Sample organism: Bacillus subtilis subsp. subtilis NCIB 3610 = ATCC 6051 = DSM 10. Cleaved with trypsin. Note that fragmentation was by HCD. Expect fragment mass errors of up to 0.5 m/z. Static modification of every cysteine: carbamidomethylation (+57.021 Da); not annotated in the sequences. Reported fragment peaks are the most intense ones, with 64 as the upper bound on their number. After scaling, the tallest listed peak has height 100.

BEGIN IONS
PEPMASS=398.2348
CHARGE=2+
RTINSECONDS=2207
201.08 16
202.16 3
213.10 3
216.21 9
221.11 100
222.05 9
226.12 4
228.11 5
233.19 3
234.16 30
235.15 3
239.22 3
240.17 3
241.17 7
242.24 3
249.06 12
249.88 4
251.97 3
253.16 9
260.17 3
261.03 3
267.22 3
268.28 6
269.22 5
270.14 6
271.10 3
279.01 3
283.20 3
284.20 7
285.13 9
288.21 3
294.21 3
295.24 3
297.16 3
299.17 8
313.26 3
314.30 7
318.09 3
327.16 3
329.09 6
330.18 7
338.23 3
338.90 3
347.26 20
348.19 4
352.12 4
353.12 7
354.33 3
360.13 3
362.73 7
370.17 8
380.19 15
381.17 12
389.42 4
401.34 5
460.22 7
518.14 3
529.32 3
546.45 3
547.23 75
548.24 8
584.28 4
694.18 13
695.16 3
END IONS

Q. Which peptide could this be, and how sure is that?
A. TFSLLSK
ID confidence: secure, 99%
Close rivals: none in contention

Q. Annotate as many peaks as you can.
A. 216.21 y2-H2O | 221.11 a2 | 234.16 y2 | 249.06 b2 | 318.09 b3-H2O | 347.26 y3 | 460.22 y4 | 547.23 y5 | 548.24 y5 13C | 694.18 y6 | 695.16 y6 13C

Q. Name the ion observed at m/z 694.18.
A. Ion y6 is the peak at m/z 694.18: the last 6 residues (FSLLSK), charge 1+.

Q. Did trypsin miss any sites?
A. No missed cleavages.